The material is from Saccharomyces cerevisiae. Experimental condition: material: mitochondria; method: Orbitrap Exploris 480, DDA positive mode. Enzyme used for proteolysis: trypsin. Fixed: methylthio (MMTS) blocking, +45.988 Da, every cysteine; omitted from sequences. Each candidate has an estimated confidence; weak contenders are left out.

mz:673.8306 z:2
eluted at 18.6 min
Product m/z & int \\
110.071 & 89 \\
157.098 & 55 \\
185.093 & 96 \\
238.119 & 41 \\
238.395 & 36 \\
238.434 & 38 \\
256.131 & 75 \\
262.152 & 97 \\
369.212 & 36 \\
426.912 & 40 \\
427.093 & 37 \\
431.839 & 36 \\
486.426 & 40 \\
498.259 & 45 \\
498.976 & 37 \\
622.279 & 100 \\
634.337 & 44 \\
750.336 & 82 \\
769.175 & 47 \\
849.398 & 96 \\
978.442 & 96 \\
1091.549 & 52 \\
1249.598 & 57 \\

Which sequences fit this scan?
PSALEVQGTSDSR
Reliability: confident

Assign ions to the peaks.
157.098	a2
185.093	b2
238.119	b3-H2O
256.131	b3
262.152	y2
369.212	b4
498.259	b5
622.279	y6
750.336	y7
849.398	y8
978.442	y9
1091.549	y10
1249.598	y12

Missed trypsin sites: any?
No site was missed.

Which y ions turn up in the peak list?
y2, y6, y7, y8, y9, y10 and y12.

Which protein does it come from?
Tyrosine--tRNA ligase, mitochondrial (MSY1, P48527), residues 40 to 52.

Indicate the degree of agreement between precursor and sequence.
By calculation the m/z is 673.8310, which means an error of -0.5 ppm.